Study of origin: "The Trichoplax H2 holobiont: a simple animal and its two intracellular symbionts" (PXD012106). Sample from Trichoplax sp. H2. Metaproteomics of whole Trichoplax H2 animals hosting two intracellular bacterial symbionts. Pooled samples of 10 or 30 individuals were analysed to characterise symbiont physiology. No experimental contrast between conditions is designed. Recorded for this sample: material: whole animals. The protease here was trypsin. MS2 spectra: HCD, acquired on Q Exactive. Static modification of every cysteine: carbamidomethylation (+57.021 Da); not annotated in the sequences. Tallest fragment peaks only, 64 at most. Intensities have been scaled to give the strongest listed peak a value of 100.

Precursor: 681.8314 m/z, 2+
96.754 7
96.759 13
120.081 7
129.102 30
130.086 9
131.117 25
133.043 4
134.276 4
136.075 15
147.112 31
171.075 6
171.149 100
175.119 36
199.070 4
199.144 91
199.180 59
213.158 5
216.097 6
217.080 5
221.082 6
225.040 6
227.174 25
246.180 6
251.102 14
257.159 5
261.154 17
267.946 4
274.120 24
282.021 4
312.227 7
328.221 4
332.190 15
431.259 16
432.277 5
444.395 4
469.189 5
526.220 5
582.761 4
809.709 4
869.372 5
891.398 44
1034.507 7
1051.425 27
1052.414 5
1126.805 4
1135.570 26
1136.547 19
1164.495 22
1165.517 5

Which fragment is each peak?
y1 +K (147.112); y2 +N (261.154); y3 +A (332.190); y4 +V (431.259); y8 (891.398); y9 +C (1051.425); y9 2+ (526.220); y10 2+ +L (582.761); b2 +VV (199.144); b3 +L (312.227); y1-H2O (129.102); y1-NH3 (130.086); a2 (171.149); int SE-H2O (199.070); int VL (213.158); int SE (217.080); int LC (274.120); imm(C(cam)) (133.043)

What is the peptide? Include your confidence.
VVLCSEEDVANK
Posterior probability: 0.99

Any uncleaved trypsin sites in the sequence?
None.

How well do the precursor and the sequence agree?
The expected m/z is 681.8321, making the error -1.1 ppm.

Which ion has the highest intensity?
Identity of m/z 171.149: a2 - the first 2 residues (VV), charge 1+, minus CO.